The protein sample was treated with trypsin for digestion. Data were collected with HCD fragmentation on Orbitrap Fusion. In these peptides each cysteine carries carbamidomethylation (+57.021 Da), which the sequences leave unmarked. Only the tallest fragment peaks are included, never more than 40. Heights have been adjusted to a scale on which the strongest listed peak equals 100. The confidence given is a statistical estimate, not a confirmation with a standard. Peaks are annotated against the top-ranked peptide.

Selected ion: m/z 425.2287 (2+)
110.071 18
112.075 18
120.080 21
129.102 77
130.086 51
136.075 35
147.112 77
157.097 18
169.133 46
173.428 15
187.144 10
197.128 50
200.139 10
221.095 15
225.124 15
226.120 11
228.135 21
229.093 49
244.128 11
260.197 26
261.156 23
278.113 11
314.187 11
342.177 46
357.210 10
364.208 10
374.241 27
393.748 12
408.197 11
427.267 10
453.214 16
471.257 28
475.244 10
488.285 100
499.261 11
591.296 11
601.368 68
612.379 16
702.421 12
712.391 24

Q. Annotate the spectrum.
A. 129.102 y1-H2O+; 130.086 y1-NH3+; 147.112 y1+; 221.095 a2+; 260.197 y2+; 342.177 int INN; 357.210 y3-NH3+; 374.241 y3+; 471.257 y4-NH3+; 488.285 y4+; 601.368 y5+; 702.421 y6+

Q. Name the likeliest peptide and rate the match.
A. M[Oxidation]TINNIK, probability 0.99

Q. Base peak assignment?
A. Identity of m/z 488.285: y4+ - the last 4 residues (NNIK), charge 1+.

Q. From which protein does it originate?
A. 4-hydroxy-3-methylbut-2-en-1-yl diphosphate synthase (flavodoxin) (ispG, Q8RG40), residues 54 to 60.

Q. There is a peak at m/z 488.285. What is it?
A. Ion y4+ is the peak at m/z 488.285: the last 4 residues (NNIK), charge 1+.